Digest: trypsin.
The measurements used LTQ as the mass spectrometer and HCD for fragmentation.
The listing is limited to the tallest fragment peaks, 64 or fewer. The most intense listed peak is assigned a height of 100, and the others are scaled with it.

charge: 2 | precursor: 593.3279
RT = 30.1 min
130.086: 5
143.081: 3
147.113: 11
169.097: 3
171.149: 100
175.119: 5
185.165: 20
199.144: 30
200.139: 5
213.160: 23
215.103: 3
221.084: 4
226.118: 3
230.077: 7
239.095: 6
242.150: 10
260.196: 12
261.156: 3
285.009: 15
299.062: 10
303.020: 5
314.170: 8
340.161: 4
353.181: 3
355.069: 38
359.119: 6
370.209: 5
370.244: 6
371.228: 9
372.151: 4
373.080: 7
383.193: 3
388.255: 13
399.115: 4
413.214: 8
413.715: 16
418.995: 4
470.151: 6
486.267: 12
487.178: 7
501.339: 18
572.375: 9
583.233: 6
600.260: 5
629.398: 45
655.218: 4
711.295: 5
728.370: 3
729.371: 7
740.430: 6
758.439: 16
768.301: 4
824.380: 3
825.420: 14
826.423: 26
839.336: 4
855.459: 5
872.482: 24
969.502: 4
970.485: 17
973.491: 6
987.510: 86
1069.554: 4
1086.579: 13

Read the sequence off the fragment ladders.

The precursor appears at m/z 593.3279 with charge 2+; its neutral mass is 1184.641 Da.

The y ions, taken from the C-terminus, build up from water plus a proton (19.018):
y1 147.113: +128.095 = K
y2 260.196: +113.083 = L/I
y3 388.255: +128.059 = Q
y4 501.339: +113.084 = L/I
y5 572.375: +71.036 = A
y6 629.398: +57.023 = G
y7 758.439: +129.041 = E
y8 872.482: +114.043 = N
y9 987.510: +115.028 = D
y10 1086.579: +99.069 = V
MH+ - last y ion: 99.07 = V

With a proton (1.007) as the starting point, the b ladder from the N-terminus reads:
b2 199.144: +198.137 = tentatively V + V
b3 314.170: +115.026 = D

VVDNEGALQLK is the matched peptide, and its calculated mass is 1184.640 Da. These steps cannot tell L from I.

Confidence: near certain, 99%
Fragment annotation: a2 at 171.149, y9 at 987.510, y6 at 629.398, b2 at 199.144, y8 at 872.482, y4 at 501.339, y9-NH3 at 970.485, y7 at 758.439, y3 at 388.255, y10 at 1086.579, y2 at 260.196, y1 at 147.113, int. LQ at 242.150, y3-NH3 at 371.228, y5 at 572.375, b3 at 314.170, int. DN at 230.077, y3-H2O at 370.244, int. DNE at 359.119, y7-H2O at 740.430, y1-NH3 at 130.086, y8-NH3 at 855.459, int. GALQ at 370.209, y9-H2O at 969.502, int. NEGA at 372.151, y10-NH3 at 1069.554, int. VD at 215.103